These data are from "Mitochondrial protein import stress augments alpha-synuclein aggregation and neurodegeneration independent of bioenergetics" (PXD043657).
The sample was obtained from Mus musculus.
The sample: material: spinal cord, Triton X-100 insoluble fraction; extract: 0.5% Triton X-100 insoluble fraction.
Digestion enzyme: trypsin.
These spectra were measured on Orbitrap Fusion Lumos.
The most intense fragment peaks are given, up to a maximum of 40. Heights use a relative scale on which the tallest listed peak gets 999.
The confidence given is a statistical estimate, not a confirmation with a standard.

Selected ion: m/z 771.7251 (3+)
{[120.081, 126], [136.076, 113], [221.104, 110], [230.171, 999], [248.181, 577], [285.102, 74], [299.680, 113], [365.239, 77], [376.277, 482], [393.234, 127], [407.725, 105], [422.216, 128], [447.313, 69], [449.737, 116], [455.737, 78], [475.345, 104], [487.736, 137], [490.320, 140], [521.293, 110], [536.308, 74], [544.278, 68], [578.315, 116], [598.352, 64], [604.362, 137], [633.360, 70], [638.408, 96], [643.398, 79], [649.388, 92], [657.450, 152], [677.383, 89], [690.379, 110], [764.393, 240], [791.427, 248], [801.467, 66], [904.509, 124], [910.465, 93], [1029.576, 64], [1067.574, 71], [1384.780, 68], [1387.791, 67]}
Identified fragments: Imm-F (120.081), intact tag (230.171), y1 (376.277), b5²⁺ (422.216), b6²⁺ (487.736), y2 (490.320), b7²⁺ (544.278), y3 (604.362), y4 (764.393), b6-CH4SO (910.465)
Candidates:
#1 (tmt)-M(ox)HESLMLFDSIC(cam)NNK(tmt) - good
Elemental formula: C93[13C]8H163N23[15N]2O30S3; Bonds covered: 7 of 14; Taxon: Mus musculus
Likely interfering peptide: (tmt)-YQGVNLYVK(tmt) [z=2] - y2 (475.345), b2 (521.293), b3 (578.315), y3 (638.408), b4 (677.383), b5 (791.427), b6 (904.509), b7 (1067.574)